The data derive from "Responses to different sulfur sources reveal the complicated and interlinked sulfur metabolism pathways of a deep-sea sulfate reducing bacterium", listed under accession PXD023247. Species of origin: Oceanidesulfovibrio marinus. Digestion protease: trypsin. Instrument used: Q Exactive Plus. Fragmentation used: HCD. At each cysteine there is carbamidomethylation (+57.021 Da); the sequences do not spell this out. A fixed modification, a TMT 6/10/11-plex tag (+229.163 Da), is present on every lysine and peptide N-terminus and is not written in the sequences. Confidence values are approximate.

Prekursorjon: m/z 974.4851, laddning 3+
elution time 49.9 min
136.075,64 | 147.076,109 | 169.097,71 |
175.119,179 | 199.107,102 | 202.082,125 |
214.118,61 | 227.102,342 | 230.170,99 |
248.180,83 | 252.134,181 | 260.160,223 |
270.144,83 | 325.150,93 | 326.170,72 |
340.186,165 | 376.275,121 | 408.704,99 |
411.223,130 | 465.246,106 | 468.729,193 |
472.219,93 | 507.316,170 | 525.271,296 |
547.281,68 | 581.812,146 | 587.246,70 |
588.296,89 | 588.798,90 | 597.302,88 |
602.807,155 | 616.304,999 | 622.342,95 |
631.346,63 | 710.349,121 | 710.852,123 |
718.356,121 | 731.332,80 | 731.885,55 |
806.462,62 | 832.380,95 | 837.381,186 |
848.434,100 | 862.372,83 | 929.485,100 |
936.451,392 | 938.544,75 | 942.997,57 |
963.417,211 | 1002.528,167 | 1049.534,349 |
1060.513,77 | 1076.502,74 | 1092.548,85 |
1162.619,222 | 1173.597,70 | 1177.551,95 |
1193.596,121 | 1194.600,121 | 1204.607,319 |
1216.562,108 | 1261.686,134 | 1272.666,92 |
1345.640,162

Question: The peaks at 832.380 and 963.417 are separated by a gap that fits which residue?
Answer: The gap comes to 131.037. The residue that fits is methionine (M), residue mass 131.040.

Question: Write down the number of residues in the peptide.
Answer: It has 25 residues.

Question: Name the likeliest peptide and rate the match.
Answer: EEGYEVILVNSNPATIMTDPGTADR
Reliability: secure, 99%

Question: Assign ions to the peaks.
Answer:
616.304  y6
936.451  b6
1049.534  b7
1162.619  b8
963.417  y9
837.381  b5
252.134  internal PAT-H2O
175.119  y1
1345.640  y13
1261.686  b9
230.170  intact tag
1177.551  y11
832.380  y8
270.144  internal PAT
731.332  y7
1076.502  y10
136.075  imm. Y

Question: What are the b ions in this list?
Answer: b5, b6, b7, b8 and b9.

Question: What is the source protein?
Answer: Carbamoyl phosphate synthase large chain (carB, A0ABX6NID7), residues 39 to 63.

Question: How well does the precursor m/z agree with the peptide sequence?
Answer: That is an error of +0.3 ppm, since the calculated m/z is 974.4848.

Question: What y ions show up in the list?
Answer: y1, y6, y7, y8, y9, y10, y11 and y13.